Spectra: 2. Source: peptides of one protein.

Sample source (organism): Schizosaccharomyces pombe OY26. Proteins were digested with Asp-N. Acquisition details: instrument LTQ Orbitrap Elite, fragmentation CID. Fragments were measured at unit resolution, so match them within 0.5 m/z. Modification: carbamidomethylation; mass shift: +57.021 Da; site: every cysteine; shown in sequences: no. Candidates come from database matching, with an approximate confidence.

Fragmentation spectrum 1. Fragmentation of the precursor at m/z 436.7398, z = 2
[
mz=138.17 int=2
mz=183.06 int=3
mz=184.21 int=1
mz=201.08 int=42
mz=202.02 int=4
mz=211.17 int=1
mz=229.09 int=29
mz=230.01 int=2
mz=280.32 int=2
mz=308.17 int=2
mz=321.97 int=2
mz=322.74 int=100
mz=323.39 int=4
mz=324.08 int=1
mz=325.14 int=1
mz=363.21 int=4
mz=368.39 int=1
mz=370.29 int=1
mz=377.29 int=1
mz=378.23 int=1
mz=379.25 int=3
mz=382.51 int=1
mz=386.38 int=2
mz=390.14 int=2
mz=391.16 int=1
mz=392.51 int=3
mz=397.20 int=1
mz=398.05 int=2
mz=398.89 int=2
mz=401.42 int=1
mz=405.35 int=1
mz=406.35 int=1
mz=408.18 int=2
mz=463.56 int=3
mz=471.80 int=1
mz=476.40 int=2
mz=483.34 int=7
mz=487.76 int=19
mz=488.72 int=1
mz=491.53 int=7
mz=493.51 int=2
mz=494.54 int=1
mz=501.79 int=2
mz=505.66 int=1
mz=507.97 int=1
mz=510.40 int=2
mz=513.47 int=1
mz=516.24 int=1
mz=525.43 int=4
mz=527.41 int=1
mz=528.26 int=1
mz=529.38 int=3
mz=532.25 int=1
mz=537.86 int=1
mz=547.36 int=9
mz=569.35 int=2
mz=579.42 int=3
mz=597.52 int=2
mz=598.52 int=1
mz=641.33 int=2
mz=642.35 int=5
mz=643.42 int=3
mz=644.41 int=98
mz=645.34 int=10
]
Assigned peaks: [(363.21, "y3 +SEK"), (476.40, "y4 +L"), (547.36, "y5 +A"), (644.41, "y6 +P"), (322.74, "y6^2"), (229.09, "b2 +DL"), (510.40, "b5 +PAL"), (529.38, "y5-H2O"), (579.42, "b6-H2O"), (201.08, "a2"), (645.34, "y6 13C")]
Match: DLPALSEK (0.99)

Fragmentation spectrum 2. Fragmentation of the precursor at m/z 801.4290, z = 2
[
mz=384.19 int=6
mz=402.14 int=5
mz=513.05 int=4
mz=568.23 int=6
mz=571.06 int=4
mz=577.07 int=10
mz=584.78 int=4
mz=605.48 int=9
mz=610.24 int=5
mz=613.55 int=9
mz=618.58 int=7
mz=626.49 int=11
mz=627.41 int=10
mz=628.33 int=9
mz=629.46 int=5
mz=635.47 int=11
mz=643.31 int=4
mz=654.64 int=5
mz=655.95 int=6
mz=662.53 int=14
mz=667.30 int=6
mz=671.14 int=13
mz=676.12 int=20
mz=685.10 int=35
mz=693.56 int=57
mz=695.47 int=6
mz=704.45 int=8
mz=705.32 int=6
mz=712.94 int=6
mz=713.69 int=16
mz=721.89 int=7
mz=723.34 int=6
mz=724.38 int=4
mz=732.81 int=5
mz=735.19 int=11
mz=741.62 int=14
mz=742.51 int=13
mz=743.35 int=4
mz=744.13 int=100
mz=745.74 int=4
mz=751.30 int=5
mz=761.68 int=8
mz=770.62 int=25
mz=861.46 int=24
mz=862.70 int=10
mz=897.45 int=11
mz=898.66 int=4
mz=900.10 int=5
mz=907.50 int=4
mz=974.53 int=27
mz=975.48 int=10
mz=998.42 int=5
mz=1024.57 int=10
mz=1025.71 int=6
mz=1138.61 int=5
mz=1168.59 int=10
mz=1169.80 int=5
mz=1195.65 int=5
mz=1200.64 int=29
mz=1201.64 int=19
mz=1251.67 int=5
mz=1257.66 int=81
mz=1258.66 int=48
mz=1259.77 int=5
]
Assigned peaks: [(861.46, "y9"), (974.53, "y10 +I"), (1200.64, "y12 +PE"), (1257.66, "y13 +G"), (693.56, "y14^2 +K"), (744.13, "y15^2 +T"), (402.14, "b4"), (897.45, "b8"), (998.42, "b9 +T"), (1168.59, "b11 +GL"), (635.47, "b12^2 +T"), (685.10, "b13^2 +V"), (384.19, "b4-H2O"), (610.24, "b6-H2O"), (723.34, "b7-H2O"), (1251.67, "b12-H2O"), (975.48, "y10 13C"), (1201.64, "y12 13C"), (1258.66, "y13 13C")]
Match: DTKGPEIRTGLTVGGT (0.99)

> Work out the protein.
Pyruvate kinase (pyk1, Q10208).

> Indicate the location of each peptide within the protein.
DTKGPEIRTGLTVGGT (91-106), DLPALSEK (194-201).

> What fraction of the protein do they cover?
The peptides include 24 of the 509 residues of the protein (5%).